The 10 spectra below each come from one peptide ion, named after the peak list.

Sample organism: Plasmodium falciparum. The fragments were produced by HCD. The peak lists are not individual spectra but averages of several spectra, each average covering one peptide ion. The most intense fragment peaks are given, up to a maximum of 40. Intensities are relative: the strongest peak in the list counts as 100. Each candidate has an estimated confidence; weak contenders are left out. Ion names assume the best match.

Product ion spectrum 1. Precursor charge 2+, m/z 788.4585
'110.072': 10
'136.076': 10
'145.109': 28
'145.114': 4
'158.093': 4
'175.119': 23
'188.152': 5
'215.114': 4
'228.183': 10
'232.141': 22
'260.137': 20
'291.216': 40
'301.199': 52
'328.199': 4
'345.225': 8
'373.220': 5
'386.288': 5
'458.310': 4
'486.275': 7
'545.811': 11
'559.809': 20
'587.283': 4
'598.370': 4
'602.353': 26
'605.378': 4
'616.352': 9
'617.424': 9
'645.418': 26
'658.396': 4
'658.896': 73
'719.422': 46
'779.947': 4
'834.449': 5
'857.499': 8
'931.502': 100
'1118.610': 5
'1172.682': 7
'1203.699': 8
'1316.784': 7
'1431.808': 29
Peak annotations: 931.50 [y8+], 658.90 [y10++], 719.42 [y6+], 145.11 [tag ion], 602.35 [y9++], 645.42 [b3+], 175.12 [y1+], 232.14 [y2+], 559.81 [b7++], 260.14 [b1+], 617.42 [a3+], 616.35 [b8++], 345.23 [y3+], 1203.70 [y9+], 857.50 [b5+], 486.28 [b6++], 1316.78 [y10+], 386.29 [int(IK(+144.10))], 373.22 [b2+], 834.45 [y7+], 1118.61 [b7+], 458.31 [y4+], 779.95 [p-NH3++], 215.11 [y2-NH3+], 598.37 [int(IK(+144.10)PD)], 158.09 [y1-NH3+], 587.28 [int(PDNFL)], 605.38 [y5+], 328.20 [y3-NH3+]
Best candidate: (+144.10)-DIK(+144.10)PDNFLIGR 0.99
Molecular formula: C66[13C]6H118N18[15N]2O19; Monoisotopic mass: 1574.9024 Da; Taxon: Plasmodium falciparum

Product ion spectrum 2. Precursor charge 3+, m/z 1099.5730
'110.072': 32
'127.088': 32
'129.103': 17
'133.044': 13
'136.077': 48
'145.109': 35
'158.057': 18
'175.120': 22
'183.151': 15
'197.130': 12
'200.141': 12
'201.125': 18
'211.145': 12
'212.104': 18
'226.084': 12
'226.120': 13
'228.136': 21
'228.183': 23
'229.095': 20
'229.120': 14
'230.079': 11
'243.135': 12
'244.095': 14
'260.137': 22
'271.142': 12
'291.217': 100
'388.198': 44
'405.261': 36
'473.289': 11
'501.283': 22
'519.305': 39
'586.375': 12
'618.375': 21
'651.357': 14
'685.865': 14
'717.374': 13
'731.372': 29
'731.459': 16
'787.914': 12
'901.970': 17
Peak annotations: 291.22 [y1+], 136.08 [immonium Y], 388.20 [b2+], 519.31 [y3+], 405.26 [y2+], 145.11 [tag ion], 731.37 [b10++], 260.14 [b1+], 501.28 [b3+], 618.38 [y4+], 229.10 [int(NN)], 201.13 [int(ID-CO)], 901.97 [b13++], 731.46 [y5+], 229.12 [int(ID)], 244.10 [int(EN)], 651.36 [b9++], 133.04 [immonium C(cam)], 787.91 [b11++], 226.08 [int(EN-H2O)], 473.29 [a3+]
Best candidate: (+144.10)-DQIGENVK(+144.10)EC(+57.02)IIDSEVVAYDIVNNK(+144.10) 0.99
Molecular formula: C134[13C]9H234N35[15N]3O48S; Monoisotopic mass: 3295.6971 Da

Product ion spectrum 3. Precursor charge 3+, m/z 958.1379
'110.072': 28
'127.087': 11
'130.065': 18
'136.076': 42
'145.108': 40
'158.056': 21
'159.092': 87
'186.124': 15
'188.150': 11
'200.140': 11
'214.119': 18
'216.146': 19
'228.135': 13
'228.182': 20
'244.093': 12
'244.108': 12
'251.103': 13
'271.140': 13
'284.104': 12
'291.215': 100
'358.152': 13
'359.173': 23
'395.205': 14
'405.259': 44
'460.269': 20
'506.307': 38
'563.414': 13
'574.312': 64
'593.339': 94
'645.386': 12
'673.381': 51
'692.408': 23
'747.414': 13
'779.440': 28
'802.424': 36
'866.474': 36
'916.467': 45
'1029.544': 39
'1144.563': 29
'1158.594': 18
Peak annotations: 291.22 [y1+], 593.34 [y4+], 159.09 [immonium W], 574.31 [b4+], 673.38 [b5+], 916.47 [b7+], 405.26 [y2+], 136.08 [immonium Y], 145.11 [tag ion], 1029.54 [b8+], 506.31 [y3+], 866.47 [y7+], 802.42 [b6+], 1144.56 [y9+], 779.44 [y6+], 692.41 [y5+], 359.17 [int(PFN)], 460.27 [b3+], 216.15 [b1+], 214.12 [int(NV)], 1158.59 [b9+], 186.12 [int(NV-CO)], 251.10 [int(YS)], 228.14 [int(NL)], 358.15 [int(NGW)], 244.11 [int(GW)], 244.09 [int(EN)], 645.39 [a5+], 200.14 [int(NL-CO)], 188.15 [a1+]
Best candidate: (+144.10)-APFNVENLENGWNVDYSSVSTNK(+144.10) 0.99
Molecular formula: C121[13C]6H190N32[15N]2O42; Monoisotopic mass: 2871.3919 Da

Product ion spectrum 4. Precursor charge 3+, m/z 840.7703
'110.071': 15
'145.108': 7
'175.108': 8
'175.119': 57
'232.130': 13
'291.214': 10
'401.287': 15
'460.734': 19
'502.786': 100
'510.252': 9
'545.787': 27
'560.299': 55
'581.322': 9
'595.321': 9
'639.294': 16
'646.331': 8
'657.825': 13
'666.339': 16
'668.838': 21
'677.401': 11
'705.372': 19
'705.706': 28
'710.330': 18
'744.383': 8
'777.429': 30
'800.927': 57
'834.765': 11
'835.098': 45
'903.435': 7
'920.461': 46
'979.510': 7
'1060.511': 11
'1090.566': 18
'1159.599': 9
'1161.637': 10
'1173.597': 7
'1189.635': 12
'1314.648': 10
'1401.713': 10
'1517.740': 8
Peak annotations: 502.79 [y8++], 800.93 [y14++], 175.12 [y1+], 560.30 [y9++], 920.46 [b6+], 835.10 [p-NH3+++], 705.71 [y18+++ 13C], 545.79 [b8++], 705.37 [y18+++], 460.73 [b6++], 1090.57 [b8+], 666.34 [y11++], 401.29 [y3+], 657.83 [y11-NH3++], 1189.64 [b9+], 1060.51 [b17++], 834.77 [p-H2O+++], 677.40 [y5+], 1314.65 [y11-NH3+], 1161.64 [a9+], 1401.71 [b11+], 595.32 [b9++], 744.38 [y13++], 145.11 [tag ion], 1173.60 [b19++], 903.44 [b6-NH3+], 979.51 [y17++]
Best candidate: (+144.10)-FDREIDIGVPDDNGRFEILR 0.99
Molecular formula: C108[13C]3H174N31[15N]O35; Monoisotopic mass: 2519.2890 Da

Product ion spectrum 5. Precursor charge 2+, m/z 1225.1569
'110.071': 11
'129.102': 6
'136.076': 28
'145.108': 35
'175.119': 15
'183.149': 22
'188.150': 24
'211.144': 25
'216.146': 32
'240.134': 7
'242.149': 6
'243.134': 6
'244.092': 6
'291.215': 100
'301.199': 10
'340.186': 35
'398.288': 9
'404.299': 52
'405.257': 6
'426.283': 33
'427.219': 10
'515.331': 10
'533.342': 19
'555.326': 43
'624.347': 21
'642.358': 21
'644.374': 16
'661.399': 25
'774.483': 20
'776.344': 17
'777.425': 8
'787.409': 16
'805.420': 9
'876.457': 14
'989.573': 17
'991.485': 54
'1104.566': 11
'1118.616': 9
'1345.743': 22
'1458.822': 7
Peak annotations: 291.22 [y1+], 991.49 [b8+], 404.30 [y2+], 555.33 [b4+], 145.11 [tag ion], 340.19 [int(PLE)], 426.28 [b3+], 216.15 [b1+], 136.08 [immonium Y], 661.40 [y4+], 211.14 [int(PL)], 188.15 [a1+], 1345.74 [y11+], 183.15 [int(PL-CO)], 624.35 [b5-H2O+], 642.36 [b5+], 774.48 [y5+], 533.34 [y3+], 989.57 [y7+], 644.37 [y4-NH3+], 876.46 [b7+], 1104.57 [b9+], 427.22 [int(PLES)], 515.33 [y3-H2O+], 805.42 [b6+], 1118.62 [y8+], 398.29 [a3+], 777.43 [a6+], 1458.82 [y12+], 242.15 [int(QI)], 243.13 [int(LE)]
Best candidate: (+144.10)-APLESYADIGGLESQIQEIK(+144.10) 0.99
Molecular formula: C103[13C]6H177N25[15N]2O36; Monoisotopic mass: 2448.2992 Da

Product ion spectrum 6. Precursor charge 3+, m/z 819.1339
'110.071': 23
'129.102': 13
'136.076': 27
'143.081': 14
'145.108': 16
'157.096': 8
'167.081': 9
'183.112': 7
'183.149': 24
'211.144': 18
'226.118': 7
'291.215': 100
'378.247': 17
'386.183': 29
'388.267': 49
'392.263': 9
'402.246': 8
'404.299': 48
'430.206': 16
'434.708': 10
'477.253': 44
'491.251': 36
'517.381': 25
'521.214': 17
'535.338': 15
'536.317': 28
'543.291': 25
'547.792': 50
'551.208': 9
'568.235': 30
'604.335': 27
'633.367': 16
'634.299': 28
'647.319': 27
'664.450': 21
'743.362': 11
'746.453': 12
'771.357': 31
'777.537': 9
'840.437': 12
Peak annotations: 291.22 [y1+], 547.79 [b8++], 404.30 [y2+], 491.25 [b7++], 771.36 [b5+], 386.18 [b5++], 634.30 [b4+], 604.34 [b9++], 517.38 [y3+], 183.15 [int(PL-CO)], 110.07 [immonium H], 664.45 [y4+], 211.14 [int(PL)], 521.21 [b3+], 145.11 [tag ion], 743.36 [a5+], 434.71 [b6++], 777.54 [y5+]
Best candidate: (+144.10)-DTC(+57.02)IHPLLLLNEDLFLLK(+144.10) 0.99
Molecular formula: C108[13C]6H187N25[15N]2O30S; Monoisotopic mass: 2454.3800 Da

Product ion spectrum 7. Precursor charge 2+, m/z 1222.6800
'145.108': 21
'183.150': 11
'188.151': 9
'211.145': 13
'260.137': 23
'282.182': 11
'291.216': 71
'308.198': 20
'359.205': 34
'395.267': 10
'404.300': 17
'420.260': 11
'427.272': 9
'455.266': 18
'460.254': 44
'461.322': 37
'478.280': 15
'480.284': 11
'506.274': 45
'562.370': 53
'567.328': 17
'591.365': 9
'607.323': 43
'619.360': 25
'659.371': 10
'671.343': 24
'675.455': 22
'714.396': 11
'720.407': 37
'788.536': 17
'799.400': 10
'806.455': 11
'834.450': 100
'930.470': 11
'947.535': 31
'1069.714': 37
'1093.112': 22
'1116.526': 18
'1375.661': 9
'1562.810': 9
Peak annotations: 291.22 [y1+], 562.37 [y4+], 461.32 [y3+], 1069.71 [y9+], 671.34 [int(PPLFTD)], 260.14 [b1+], 1093.11 [y19++], 675.46 [y5+], 145.11 [tag ion], 308.20 [int(PPL)], 455.27 [int(PPLF)], 404.30 [y2+], 788.54 [y6+], 567.33 [b4+], 714.40 [b5+], 930.47 [b7+], 806.46 [y14-H2O++], 282.18 [int(PAL)], 395.27 [int(PALL)], 591.37 [y10-NH3++], 1375.66 [b11+]
Best candidate: (+144.10)-DPPLFTDQSTEPALLITGIK(+144.10) 0.99
Molecular formula: C106[13C]6H182N24[15N]2O34; Monoisotopic mass: 2443.3454 Da

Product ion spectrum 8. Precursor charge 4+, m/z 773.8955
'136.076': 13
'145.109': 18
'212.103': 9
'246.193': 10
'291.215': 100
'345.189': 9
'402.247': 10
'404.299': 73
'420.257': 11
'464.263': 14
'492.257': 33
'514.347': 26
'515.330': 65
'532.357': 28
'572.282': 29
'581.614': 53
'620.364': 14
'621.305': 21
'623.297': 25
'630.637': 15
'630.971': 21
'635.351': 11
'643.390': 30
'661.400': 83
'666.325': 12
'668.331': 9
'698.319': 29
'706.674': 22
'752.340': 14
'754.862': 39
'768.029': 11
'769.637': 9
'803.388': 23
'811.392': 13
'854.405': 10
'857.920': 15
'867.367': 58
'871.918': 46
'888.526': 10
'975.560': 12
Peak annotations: 291.22 [y1+], 661.40 [y4+], 404.30 [y2+], 515.33 [y3-NH3+], 867.37 [b6+], 581.61 [b14+++], 871.92 [b14++], 754.86 [b12++], 492.26 [b3+], 643.39 [y4-H2O+], 698.32 [b11++], 532.36 [y3+], 514.35 [y3-H2O+], 623.30 [b4+], 803.39 [b13++], 706.67 [b17+++], 630.97 [b15+++ 13C], 145.11 [tag ion], 630.64 [b15+++], 464.26 [a3+], 752.34 [b5+], 811.39 [b20+++], 975.56 [y7+], 854.41 [b21+++], 888.53 [y6+], 769.64 [p-NH3++++], 668.33 [b16+++], 345.19 [b2+]
Best candidate: (+144.10)-EAFMEDVESGRLPHFIDSNLEQIK(+144.10) 0.99
Molecular formula: C131[13C]6H214N34[15N]2O43S; Monoisotopic mass: 3091.5528 Da

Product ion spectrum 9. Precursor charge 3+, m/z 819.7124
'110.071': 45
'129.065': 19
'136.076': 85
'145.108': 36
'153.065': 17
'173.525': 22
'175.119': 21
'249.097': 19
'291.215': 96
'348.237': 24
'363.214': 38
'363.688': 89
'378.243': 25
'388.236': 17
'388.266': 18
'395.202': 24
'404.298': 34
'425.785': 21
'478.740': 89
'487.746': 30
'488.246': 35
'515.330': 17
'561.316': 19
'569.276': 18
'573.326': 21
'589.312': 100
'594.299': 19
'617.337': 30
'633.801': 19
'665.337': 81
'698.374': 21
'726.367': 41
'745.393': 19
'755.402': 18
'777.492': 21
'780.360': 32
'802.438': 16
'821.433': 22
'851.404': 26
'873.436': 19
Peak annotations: 589.31 [b4+], 478.74 [b7-H2O++], 363.69 [b5++], 136.08 [immonium Y], 665.34 [y6+], 110.07 [immonium H], 726.37 [b5+], 363.21 [b2+], 145.11 [tag ion], 488.25 [b7++ 13C], 780.36 [y7+], 487.75 [b7++], 851.40 [y8+], 395.20 [y3+], 698.37 [a5+], 175.12 [y1+], 594.30 [y5+], 633.80 [b9++], 561.32 [a4+], 873.44 [b6+], 569.28 [b8++]
Best candidate: (+144.10)-AFPEHFTYEPNEADAAQGYR 0.99
Molecular formula: C108[13C]3H153N28[15N]O35; Monoisotopic mass: 2456.1155 Da

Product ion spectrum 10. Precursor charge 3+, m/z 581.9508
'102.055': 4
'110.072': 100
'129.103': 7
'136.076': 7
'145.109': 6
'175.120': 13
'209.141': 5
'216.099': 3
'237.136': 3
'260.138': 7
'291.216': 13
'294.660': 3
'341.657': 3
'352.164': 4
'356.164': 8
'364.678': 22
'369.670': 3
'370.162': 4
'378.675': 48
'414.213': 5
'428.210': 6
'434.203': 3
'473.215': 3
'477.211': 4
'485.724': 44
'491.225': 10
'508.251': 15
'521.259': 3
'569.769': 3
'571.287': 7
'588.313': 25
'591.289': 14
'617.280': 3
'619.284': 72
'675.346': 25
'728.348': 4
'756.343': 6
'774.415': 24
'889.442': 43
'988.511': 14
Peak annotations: 110.07 [immonium H], 619.28 [b5+], 378.68 [b6++], 485.72 [b8++], 889.44 [y8+], 675.35 [y6+], 588.31 [y5+], 774.42 [y7+], 988.51 [y9+], 591.29 [a5+], 175.12 [y1+], 491.23 [b4+], 260.14 [b1+], 571.29 [y5-NH3+], 428.21 [b7++], 756.34 [b6+], 145.11 [tag ion], 209.14 [int(HV-CO)], 477.21 [b8-NH3++], 370.16 [b6-NH3++], 728.35 [a6+], 352.16 [int(HVD)], 237.14 [int(HV)], 434.20 [b3+], 569.77 [b10-H2O++], 294.66 [y5++], 369.67 [b6-H2O++], 473.22 [b4-H2O+], 216.10 [int(SQ)]
Best candidate: (+144.10)-DSSGQHVDVSPTSQR 0.99
Molecular formula: C67[13C]3H114N23[15N]O28; Monoisotopic mass: 1742.8305 Da